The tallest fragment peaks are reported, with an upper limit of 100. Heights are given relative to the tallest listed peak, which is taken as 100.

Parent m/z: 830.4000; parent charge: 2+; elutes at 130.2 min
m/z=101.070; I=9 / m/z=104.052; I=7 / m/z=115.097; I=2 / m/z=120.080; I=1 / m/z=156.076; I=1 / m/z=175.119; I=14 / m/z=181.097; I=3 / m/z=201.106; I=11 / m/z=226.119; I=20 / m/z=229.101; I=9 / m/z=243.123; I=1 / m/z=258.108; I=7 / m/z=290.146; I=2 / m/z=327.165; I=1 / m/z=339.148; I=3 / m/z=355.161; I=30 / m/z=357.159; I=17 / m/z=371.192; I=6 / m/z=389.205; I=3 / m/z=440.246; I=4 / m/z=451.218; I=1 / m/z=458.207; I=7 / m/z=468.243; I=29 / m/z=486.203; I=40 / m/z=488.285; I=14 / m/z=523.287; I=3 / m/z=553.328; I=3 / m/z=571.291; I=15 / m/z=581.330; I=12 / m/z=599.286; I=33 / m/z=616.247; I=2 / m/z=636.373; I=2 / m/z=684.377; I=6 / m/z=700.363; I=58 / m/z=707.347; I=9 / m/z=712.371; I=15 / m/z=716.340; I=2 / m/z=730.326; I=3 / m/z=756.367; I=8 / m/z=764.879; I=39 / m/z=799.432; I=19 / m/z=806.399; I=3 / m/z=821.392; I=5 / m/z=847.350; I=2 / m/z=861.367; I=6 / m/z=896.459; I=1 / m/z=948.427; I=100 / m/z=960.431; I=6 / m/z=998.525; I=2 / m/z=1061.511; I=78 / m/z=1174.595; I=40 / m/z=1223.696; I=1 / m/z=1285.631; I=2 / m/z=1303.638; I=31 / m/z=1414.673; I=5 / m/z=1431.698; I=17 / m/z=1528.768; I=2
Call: MPQELIC(+45.99)VPDVVDR
Certainty: 99%
Modifications: methylthio (MMTS) blocking on C7; Elemental formula: C70H118N18O22S3; Calculated monoisotopic mass: 1658.7830 Da; Cleavages seen: 11 of 13; From protein: Apyrase-3 (apy-3, G4WZX9); Location: 26-39; Protein's organism: Heligmosomoides polygyrus; Specificity: one end was not made by the enzyme; Order not fixed by the main ion series: P9-D10
Fragment ions: 175.119 = y_1 +R | 290.146 = y_2 +D | 488.285 = y_4 +VV | 700.363 = y_6 +PD | 799.432 = y_7 +V | 948.427 = y_8 +C(+45.99) | 1061.511 = y_9 +I | 1174.595 = y_10 +L | 1303.638 = y_11 +E | 1431.698 = y_12 +Q | 764.879 = y_13++ +P | 229.101 = b_2 +MP | 357.159 = b_3 +Q | 486.203 = b_4 +E | 599.286 = b_5 +L | 712.371 = b_6 +I | 861.367 = b_7 +C(+45.99) | 960.431 = b_8 +V | 1285.631 = y_11-H2O | 1414.673 = y_12-NH3 | 707.347 = y_12-H2O++ | 756.367 = y_13-NH3++ | 339.148 = b_3-H2O | 201.106 = a_2 | 458.207 = a_4 | 571.291 = a_5 | 684.377 = a_6 | 821.392 = p-H2O++ | 226.119 = internal-PQ | 258.108 = internal-QE | 355.161 = internal-PQE | 371.192 = internal-QEL | 468.243 = internal-PQEL | 581.330 = internal-PQELI | 730.326 = internal-PQELIC(+45.99) | 101.070 = imm Q | 104.052 = imm M

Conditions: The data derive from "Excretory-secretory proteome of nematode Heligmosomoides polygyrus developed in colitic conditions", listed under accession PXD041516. Material from Heligmosomoides polygyrus bakeri was analysed. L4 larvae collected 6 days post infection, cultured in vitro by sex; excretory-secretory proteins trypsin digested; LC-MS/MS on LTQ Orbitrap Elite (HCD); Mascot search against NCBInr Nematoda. Digestion enzyme: trypsin. Spectrometer: LTQ Orbitrap Elite.